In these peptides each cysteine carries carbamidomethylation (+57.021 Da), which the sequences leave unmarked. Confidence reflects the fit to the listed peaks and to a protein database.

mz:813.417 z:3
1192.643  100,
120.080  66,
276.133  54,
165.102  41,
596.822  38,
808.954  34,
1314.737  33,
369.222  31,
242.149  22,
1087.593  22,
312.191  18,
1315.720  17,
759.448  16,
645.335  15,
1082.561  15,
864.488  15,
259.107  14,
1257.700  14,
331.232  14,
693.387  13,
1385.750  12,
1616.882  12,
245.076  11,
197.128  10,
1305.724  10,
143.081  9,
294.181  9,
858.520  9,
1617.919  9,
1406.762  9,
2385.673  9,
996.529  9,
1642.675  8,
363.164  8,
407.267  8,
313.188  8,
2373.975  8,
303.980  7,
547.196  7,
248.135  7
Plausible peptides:
#1 FQSSDEQPLTIPVTHIFEPPR | strong, 90%
PTMs: none
Elemental formula: C111H168N28O34
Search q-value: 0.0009
Order not shown by the fragments: F1-Q2, S4-Q7, P8-L9, P12-V13, T14-I16, F17-E18, P19-R21
Fragment ions: 120.080 [immonium F] | 197.128 [internal PV] | 245.076 [internal DE] | 248.135 [a2] | 259.107 [b2-NH3] | 276.133 [b2] | 294.181 [internal PLT-H2O] | 312.191 [internal PLT] | 363.164 [b3] | 369.222 [y3] | 596.822 [y10²⁺] | 645.335 [y5] | 808.954 [y14²⁺] | 996.529 [y8] | 1192.643 [y10] | 1305.724 [y11] | 1406.762 [y12] | 1616.882 [y14]

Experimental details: The sample is from Caenorhabditis elegans. The sample: material: embryos; treatment: heat stress (26 °C); extract: GFP-Trap immunoprecipitation. The peptides result from digestion with trypsin. Which instrument and fragmentation? Orbitrap Exploris 480 and HCD.